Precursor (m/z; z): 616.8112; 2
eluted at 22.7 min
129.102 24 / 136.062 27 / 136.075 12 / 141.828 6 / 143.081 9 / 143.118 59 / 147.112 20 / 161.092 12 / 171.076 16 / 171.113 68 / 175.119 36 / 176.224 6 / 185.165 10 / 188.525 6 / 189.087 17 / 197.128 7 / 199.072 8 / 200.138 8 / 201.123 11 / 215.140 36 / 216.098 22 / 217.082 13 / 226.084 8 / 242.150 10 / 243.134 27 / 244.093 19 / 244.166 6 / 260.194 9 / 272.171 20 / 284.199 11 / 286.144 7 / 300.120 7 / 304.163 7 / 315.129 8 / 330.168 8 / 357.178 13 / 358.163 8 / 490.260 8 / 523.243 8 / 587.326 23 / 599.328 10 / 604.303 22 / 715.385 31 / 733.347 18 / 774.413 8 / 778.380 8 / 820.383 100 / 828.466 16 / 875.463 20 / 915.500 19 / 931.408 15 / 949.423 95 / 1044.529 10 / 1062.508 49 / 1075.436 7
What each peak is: a2 143.118, b2 171.113, y1 175.119, int. ES-H2O 199.072, int. IE-CO 215.140, int. EN-CO 216.098, int. ES 217.082, int. EN-H2O 226.084, int. IE 243.134, int. EN 244.093, b3 284.199, y2 304.163, int. IES 330.168, y4 490.260, y9-NH3(2+) 523.243, y5 604.303, y6 733.347, y7 820.383, y8-H2O 931.408, y8 949.423, y9 1062.508
Proposed peptides:
1. AVIESENSVER (confidence 99%)
Modifications: none
Calculated mass: 1231.6044 Da
Matched intensity: 59%
Backbone bonds with an ion: 8 of 10
Another precursor seems to contribute: STESLQANVQR, charge 2, m/z 616.82; its peaks: b2 189.087, y5 587.326, y6 715.385, y7 828.466, y8 915.500

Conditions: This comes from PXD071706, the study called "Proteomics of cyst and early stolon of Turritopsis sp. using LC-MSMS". Digestion protease: trypsin. Instrument = LTQ Orbitrap; fragmentation = HCD.